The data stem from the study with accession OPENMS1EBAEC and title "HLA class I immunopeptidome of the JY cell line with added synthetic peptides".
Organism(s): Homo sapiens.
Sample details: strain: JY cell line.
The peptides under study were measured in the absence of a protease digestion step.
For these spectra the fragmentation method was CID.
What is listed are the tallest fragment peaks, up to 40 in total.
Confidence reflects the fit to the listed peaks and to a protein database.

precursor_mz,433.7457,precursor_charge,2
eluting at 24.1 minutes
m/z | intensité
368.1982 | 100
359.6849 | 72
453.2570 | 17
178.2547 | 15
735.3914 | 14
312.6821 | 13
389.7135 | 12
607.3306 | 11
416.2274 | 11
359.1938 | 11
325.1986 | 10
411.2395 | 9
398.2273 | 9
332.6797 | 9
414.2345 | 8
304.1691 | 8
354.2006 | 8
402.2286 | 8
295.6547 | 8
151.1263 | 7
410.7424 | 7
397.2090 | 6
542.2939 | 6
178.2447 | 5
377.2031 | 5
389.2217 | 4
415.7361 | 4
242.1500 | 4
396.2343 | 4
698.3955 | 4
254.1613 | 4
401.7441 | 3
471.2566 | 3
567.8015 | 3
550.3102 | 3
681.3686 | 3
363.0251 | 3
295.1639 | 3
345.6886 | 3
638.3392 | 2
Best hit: APRAGPGQL
Assignment confidence: 99%
Alternatives: none in contention
Theoretical neutral mass: 865.4770 Da | Precursor mass error: -0.2 ppm | Cleavages seen: 8 of 8 | Species: Homo sapiens | Measured neutral mass: 865.477 Da
What each peak is: y2-H2O at 242.1500, int(PR) at 254.1613, b7-H2O++ at 295.1639, b7-NH3++ at 295.6547, b7++ at 304.1691, b3 at 325.1986, b8-H2O++ at 359.1938, b8-NH3++ at 359.6849, b8++ at 368.1982, y8-NH3++ at 389.7135, b4 at 396.2343, y4-NH3 at 397.2090, y8++ at 398.2273, y4 at 414.2345, b5 at 453.2570, y5 at 471.2566, y6 at 542.2939, b6 at 550.3102, b7 at 607.3306, y7-NH3 at 681.3686, y7 at 698.3955, b8 at 735.3914